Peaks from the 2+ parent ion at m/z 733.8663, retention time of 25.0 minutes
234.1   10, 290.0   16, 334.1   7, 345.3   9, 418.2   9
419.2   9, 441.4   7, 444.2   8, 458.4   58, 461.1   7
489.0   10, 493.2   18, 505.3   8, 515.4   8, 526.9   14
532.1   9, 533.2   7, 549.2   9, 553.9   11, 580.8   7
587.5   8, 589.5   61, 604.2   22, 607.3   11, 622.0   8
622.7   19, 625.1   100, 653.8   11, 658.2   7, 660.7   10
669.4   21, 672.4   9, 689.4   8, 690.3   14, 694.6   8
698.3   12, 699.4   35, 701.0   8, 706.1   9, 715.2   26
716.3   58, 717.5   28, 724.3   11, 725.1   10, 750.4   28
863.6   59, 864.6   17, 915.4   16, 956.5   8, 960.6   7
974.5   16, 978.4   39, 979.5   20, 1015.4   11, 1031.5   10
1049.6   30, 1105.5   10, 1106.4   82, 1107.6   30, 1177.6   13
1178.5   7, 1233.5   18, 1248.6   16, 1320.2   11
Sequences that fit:
  AFAAGADIKEMQSK, 0.99
Matched intensity: 59%
Interpreted peaks: 625.1 = y12++, 1106.4 = y10, 589.5 = y11++, 863.6 = y7, 978.4 = y8, 699.4 = b8-H2O, 1049.6 = y9, 1107.6 = y10 isotope, 750.4 = y6, 604.2 = b7, 979.5 = y8 isotope, 1233.5 = b12, 493.2 = y4, 864.6 = y7 isotope, 974.5 = b10, 1248.6 = y12, 290.0 = b3, 1177.6 = y11, 698.3 = y13++, 1105.5 = b11, 234.1 = y2, 1031.5 = y9-H2O, 489.0 = b6, 418.2 = b5, 956.5 = b10-H2O, 960.6 = y8-H2O, 461.1 = a6, 1178.5 = y11 isotope

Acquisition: Conditions of this sample: organism: Thraustochytrium sp; strain: ATCC 26185; material: cells; treatment: NaCl 0 g/L. Enzyme: trypsin. MS/MS fragmentation: CID. Fragments were measured at unit resolution, so match them within 0.5 m/z.